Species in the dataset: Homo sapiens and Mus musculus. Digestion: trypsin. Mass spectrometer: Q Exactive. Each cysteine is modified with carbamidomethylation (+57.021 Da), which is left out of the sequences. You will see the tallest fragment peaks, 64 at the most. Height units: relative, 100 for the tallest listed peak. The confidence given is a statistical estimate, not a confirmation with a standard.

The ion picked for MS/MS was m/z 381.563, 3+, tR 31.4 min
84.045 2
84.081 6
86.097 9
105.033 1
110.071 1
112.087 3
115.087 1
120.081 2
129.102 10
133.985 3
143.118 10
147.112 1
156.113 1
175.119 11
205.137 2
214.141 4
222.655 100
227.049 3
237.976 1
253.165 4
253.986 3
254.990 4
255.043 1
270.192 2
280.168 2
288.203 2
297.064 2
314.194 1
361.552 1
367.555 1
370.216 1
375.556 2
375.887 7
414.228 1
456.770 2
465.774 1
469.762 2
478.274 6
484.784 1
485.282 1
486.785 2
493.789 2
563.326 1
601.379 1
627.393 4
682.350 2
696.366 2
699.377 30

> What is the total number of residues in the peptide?
9 residues.

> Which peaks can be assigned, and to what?
y1+ +R	175.12
y3++ +LR	222.66
y4++ +D	280.17
y7++ +KRE	486.79
b6+	699.38
b8++ +LR	484.78
y2-NH3+	314.19
y3-NH3++	214.14
y6-NH3++	414.23
y7-NH3++	478.27
b6-NH3+	682.35
a2+	143.12
precursor-H2O+++	375.56
precursor-NH3+++	375.89
int. LR	270.19
imm. E-H2O	84.05
imm. K-NH3	84.08
imm. L/I	86.10
imm. R-NH3	112.09
b8++ M+1	485.28

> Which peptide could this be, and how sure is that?
GLKREDLRR (0.98)

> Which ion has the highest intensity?
m/z 222.655 is y3++: the last 3 residues (LRR), charge 2+.